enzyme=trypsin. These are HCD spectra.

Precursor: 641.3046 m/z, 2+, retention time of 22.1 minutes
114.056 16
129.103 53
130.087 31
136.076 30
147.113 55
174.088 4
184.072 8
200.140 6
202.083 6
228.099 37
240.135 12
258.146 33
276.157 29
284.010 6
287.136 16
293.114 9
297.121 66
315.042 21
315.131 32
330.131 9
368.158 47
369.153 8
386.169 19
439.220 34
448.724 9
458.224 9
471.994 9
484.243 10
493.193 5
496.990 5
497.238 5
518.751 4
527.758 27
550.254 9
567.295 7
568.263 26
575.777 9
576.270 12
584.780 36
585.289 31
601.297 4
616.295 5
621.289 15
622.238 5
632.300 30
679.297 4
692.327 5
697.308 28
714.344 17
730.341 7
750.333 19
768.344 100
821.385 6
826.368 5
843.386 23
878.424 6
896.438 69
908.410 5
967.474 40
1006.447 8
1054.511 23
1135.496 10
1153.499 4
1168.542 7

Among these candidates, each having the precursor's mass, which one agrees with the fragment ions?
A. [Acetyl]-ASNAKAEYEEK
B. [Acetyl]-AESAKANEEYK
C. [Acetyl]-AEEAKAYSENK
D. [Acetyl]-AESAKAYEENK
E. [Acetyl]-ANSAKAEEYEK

Option: E; peptide: [Acetyl]-ANSAKAEEYEK. Match counts for b and y ions: 18 for A, 10 for B, 5 for C, 6 for D and 22 for E.

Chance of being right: 0.99
Peak annotations: 147.113 = y1, 276.157 = y2, 439.220 = y3, 568.263 = y4, 697.308 = y5, 768.344 = y6, 896.438 = y7, 448.724 = y7^2, 967.474 = y8, 484.243 = y8^2, 1054.511 = y9, 527.758 = y9^2, 1168.542 = y10, 584.780 = y10^2, 114.056 = b1, 228.099 = b2, 315.131 = b3, 386.169 = b4, 714.344 = b7, 843.386 = b8, 1006.447 = b9, 1135.496 = b10, 129.103 = y1-H2O, 130.087 = y1-NH3, 258.146 = y2-H2O, 550.254 = y4-H2O, 679.297 = y5-H2O, 750.333 = y6-H2O, 878.424 = y7-H2O, 518.751 = y9-H2O^2, 575.777 = y10-H2O^2, 576.270 = y10-NH3^2, 297.121 = b3-H2O, 368.158 = b4-H2O, 497.238 = b5-NH3, 567.295 = b6-H2O, 826.368 = b8-NH3, 287.136 = a3, 632.300 = precursor-H2O^2, 174.088 = NS-CO internal, 184.072 = NS-H2O internal, 200.140 = AK internal, 202.083 = NS internal, 293.114 = EY internal, 330.131 = AEE internal, 458.224 = KAEE internal, 493.193 = AEEY internal, 136.076 = Imm-Y